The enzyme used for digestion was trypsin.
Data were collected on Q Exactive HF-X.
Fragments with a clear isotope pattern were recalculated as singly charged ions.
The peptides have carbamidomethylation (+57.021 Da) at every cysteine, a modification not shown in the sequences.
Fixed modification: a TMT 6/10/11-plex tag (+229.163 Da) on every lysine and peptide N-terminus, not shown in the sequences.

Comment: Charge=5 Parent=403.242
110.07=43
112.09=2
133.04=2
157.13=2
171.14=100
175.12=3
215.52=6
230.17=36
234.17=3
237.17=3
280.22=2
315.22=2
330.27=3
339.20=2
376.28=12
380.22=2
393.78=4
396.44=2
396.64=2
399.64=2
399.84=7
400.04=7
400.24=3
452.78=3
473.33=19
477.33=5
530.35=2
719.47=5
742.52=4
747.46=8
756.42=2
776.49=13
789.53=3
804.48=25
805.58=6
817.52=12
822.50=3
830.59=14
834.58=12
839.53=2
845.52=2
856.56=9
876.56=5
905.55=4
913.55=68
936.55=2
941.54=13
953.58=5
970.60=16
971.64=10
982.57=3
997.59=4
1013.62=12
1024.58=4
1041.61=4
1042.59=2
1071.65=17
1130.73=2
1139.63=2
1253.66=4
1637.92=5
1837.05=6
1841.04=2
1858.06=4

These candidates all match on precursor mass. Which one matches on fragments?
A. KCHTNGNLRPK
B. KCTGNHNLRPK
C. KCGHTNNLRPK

Option: C; peptide: KCGHTNNLRPK. Matched b and y ions stand at 7 for A, 7 for B and 12 for C.

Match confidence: almost certain, 99%
Ions assigned: 376.28 = y1+; 473.33 = y2+; 237.17 = y2++; 315.22 = y3++; 742.52 = y4+; 856.56 = y5+; 970.60 = y6+; 1071.65 = y7+; 747.46 = b2+; 804.48 = b3+; 941.54 = b4+; 1042.59 = b5+; 839.53 = y5-NH3+; 953.58 = y6-NH3+; 1024.58 = b5-H2O+; 719.47 = a2+; 776.49 = a3+; 913.55 = a4+; 399.64 = p-H2O^5; 399.84 = p-NH3^5; 110.07 = H immonium; 112.09 = R-NH3 immonium; 133.04 = C(cam) immonium; 230.17 = cleaved tag; 400.04 = p-NH3^5 M+1; 400.24 = p-NH3^5 M+2